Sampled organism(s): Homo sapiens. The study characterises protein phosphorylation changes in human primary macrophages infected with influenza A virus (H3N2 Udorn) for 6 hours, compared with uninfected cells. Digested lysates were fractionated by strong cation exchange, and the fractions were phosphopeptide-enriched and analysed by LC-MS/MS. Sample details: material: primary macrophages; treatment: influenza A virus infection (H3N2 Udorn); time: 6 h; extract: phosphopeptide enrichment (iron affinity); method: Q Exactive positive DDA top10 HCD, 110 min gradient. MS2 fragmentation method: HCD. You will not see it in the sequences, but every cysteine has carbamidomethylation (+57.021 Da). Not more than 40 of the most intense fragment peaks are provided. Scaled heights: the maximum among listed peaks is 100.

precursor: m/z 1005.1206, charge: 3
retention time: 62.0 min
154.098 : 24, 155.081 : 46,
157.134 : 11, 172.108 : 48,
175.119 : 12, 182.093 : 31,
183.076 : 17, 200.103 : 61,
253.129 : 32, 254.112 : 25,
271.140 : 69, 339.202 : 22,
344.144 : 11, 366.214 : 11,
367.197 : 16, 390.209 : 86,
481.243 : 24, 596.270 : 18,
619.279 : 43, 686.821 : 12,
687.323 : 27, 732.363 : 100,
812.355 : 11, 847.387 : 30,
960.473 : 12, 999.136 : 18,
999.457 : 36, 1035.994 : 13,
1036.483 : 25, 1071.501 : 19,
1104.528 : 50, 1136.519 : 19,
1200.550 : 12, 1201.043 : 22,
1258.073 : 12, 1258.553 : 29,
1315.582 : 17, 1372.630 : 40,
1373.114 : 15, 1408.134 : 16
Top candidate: QAALDDEEAGGRPAMEPGNGSLDLGGDSAGR
Match confidence: 0.99
Alternatives: none in contention
Elemental formula: C120H193N39O50S; Share of listed intensity explained: 74%; Backbone bonds with an ion: 14 of 30; Source protein: Heterogeneous nuclear ribonucleoprotein U (HNRNPU, Q00839); Protein positions: 39-69; Taxon: Homo sapiens; Order not shown by the fragments: Q1-A2, G10-E16, P17-N19, G20-S21, G25-D27, S28-G30
Fragment assignments:
ion	m/z
int(PG)	155.081
a2	172.108
y1	175.119
b2-H2O	182.093
b2-NH3	183.076
b2	200.103
b3-H2O	253.129
b3-NH3	254.112
b3	271.140
int(LDD)	344.144
b4-H2O	366.214
b4-NH3	367.197
y4	390.209
b5-H2O	481.243
b6-H2O	596.270
y7	619.279
y15^2	686.821
y8	732.363
b16-H2O^2	812.355
y9	847.387
y10	960.473
y22^2	1035.994
y23^2	1071.501
y12	1104.528
y25^2	1200.550
y25^2 isotope	1201.043
y27^2	1315.582